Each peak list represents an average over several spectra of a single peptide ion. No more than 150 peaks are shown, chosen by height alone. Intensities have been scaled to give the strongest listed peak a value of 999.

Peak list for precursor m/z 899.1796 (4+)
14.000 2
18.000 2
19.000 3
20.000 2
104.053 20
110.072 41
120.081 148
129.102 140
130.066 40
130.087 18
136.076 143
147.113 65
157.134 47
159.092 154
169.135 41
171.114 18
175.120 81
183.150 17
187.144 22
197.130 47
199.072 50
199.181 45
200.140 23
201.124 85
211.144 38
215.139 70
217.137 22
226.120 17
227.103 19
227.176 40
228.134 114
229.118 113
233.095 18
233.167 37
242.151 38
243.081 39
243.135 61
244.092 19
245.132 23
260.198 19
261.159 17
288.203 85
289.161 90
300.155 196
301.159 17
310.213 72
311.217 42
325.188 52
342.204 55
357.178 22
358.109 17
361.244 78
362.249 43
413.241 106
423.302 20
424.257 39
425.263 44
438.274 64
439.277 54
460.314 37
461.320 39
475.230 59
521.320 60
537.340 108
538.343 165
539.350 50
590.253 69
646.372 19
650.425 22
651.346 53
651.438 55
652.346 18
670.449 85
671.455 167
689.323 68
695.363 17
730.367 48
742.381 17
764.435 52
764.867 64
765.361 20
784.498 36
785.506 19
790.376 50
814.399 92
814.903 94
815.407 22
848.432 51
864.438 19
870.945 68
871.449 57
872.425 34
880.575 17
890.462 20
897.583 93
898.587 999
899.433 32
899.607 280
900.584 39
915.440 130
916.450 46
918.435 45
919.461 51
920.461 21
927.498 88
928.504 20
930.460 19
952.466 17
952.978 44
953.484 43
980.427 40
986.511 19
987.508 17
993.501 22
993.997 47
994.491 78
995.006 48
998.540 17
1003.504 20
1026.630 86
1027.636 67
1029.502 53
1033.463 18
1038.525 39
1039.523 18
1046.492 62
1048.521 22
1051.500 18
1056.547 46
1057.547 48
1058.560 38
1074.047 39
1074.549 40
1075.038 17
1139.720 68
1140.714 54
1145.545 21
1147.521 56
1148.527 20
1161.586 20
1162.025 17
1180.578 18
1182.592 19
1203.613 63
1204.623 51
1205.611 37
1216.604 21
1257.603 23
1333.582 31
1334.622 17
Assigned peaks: y1 +R = 175.120 | y2 +N = 289.161 | y4 +AD = 475.230 | y5 +D = 590.253 | y6 +V = 689.323 | y7 +T = 790.376 | y8 +Q = 918.435 | y9 +D = 1033.463 | b2 +KA = 200.140 | b7 = 730.367 | b9 +AE = 930.460 | b14^2 = 764.867 | b15^2 +V = 814.399 | b16^2 +L = 870.945 | b17^2 +Y = 952.466 | b19^2 +TA = 1038.525 | b20^2 +A = 1074.047 | y4-18^2 = 229.118 | b7-17^2 = 357.178 | b18-18^2 = 993.997 | b18-17^2 = 994.491 | b19-18^2 = 1029.502 | immonium H = 110.072 | immonium Y = 136.076 | immonium W = 159.092 | b14^2+i = 765.361 | b15^2+i = 814.903 | b15^2+2i = 815.407 | b16^2+i = 871.449 | b18-17^2+i = 995.006 | b20^2+i = 1074.549 | b20^2+2i = 1075.038
Suggested sequence: KADC(cam)AAIAEIYNHAVLYTAAIWN(deam)DQTVDADNR (likely, 80%) or KADC(cam)AAIAEIYN(deam)HAVLYTAAIWNDQTVDADNR (long shot, 5%)
The site of the modification is ambiguous.
Protein: L-amino acid N-acyltransferase MnaT (mnaT, P76112)
Taxon: Escherichia coli

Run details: The sample was sourced from Escherichia coli. The fragments were produced by HCD.